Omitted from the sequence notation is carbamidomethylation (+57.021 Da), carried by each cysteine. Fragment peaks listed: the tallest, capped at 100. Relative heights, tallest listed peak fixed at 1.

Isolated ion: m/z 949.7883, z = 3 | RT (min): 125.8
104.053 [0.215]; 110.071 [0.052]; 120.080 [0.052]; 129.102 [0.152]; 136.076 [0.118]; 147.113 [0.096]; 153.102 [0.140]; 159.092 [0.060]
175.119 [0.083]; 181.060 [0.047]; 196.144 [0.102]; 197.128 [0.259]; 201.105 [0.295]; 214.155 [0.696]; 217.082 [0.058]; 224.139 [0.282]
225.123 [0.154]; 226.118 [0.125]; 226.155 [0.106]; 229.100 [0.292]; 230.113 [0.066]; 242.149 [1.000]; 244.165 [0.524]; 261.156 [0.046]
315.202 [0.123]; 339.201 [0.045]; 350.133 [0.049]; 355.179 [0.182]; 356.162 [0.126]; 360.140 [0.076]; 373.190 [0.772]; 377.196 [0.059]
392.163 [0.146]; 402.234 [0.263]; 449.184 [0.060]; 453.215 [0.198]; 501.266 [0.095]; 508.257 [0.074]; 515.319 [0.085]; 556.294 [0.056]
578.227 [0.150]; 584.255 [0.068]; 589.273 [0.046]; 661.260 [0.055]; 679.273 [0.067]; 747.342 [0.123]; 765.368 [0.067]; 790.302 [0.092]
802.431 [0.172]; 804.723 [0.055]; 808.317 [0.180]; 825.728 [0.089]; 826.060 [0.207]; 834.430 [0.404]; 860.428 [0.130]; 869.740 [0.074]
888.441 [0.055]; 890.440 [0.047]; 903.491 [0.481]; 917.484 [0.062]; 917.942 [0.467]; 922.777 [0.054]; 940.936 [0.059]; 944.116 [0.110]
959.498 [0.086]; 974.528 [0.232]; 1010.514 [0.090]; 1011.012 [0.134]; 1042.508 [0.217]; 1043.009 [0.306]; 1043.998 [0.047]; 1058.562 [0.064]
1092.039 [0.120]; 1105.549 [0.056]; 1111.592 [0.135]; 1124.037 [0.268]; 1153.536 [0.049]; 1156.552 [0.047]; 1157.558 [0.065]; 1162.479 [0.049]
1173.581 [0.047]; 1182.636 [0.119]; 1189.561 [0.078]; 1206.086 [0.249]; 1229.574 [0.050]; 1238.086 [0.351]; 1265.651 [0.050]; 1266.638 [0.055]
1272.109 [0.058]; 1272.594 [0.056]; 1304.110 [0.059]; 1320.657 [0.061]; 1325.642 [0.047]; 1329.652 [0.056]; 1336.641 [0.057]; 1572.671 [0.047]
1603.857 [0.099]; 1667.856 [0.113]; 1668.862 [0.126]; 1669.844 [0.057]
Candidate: QLMPMYGETEPQLM(+15.99)AHAPQYISAPK, confident
Modifications: oxidation on M14 | Molecular formula: C126H195N31O38S3 | Calculated mass: 2846.3441 Da | Matched intensity: 74% | Residues whose order the peaks leave open: Q1-L2, G7-E10, P11-L13, M14-A15, P18-Y20
Peak identities: 147.11 is y1, 244.17 is y2, 315.20 is y3, 402.23 is y4, 515.32 is y5, 903.49 is y8, 974.53 is y9, 1111.59 is y10, 556.29 is y10++, 1329.65 is y12, 1667.86 is y15, 834.43 is y15++, 1042.51 is y19++, 1124.04 is y20++, 1189.56 is y21++, 1238.09 is y22++, 825.73 is y22+++, 242.15 is b2, 373.19 is b3, 129.10 is y1-H2O, 226.16 is y2-H2O, 1603.86 is y15-CH4SO, 802.43 is y15-CH4SO++, 890.44 is y16-NH3++, 1010.51 is y19-CH4SO++, 1092.04 is y20-CH4SO++, 1157.56 is y21-CH4SO++, 1206.09 is y22-CH4SO++, 1229.57 is y22-NH3++, 224.14 is b2-H2O, 225.12 is b2-NH3, 355.18 is b3-H2O, 356.16 is b3-NH3, 453.22 is b4-NH3, 584.26 is b5-NH3, 1162.48 is b10-H2O, 214.16 is a2, 944.12 is parent-NH3+++, 201.11 is MP-CO internal, 226.12 is PQ internal, 229.10 is MP internal, 339.20 is PQL internal, 350.13 is YGE internal, 360.14 is MPM internal, 392.16 is PMY internal, 449.18 is PMYG internal, 578.23 is PMYGE internal, 679.27 is PMYGET internal, 104.05 is Imm-M, 110.07 is Imm-H, 136.08 is Imm-Y, 826.06 is y22+++ iso1, 1011.01 is y19-CH4SO++ iso1, 1043.01 is y19++ iso1, 1668.86 is y15 iso1

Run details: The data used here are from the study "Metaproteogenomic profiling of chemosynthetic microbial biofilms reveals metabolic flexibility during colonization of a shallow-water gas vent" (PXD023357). Experimental condition: organism: microbial mat metagenome (Epsilon- and Gammaproteobacteria); material: filamentous microbial biofilm; setting: shallow-water marine gas vent, about 3 m depth; extract: total protein, Laemmli buffer and urea, in-gel trypsin digest; method: label-free nanoLC-MS/MS, C18, Q Exactive HF, data-dependent acquisition. The proteins were cleaved with trypsin.